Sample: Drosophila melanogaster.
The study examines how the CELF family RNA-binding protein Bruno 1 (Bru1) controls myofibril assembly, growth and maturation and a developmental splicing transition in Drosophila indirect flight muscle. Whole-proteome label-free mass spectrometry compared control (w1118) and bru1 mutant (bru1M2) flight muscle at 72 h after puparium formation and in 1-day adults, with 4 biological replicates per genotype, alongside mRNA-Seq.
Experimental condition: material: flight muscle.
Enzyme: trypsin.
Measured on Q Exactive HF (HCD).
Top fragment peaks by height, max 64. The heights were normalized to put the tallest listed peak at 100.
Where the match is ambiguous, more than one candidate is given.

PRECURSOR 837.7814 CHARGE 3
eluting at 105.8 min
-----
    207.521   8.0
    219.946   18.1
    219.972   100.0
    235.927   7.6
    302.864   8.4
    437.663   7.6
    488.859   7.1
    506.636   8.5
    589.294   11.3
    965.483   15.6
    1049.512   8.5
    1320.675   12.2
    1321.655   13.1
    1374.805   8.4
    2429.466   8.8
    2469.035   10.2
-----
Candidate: QHMLADVVAIIGTLDVVFGEIDR
Assignment confidence: uncertain, 60%
Other contenders: another sequence or form (uncertain, 40%)
Observed mass: 2510.322 Da
Fragment annotation: 589.294 y5, 965.483 b9, 1049.512 y9, 1320.675 y12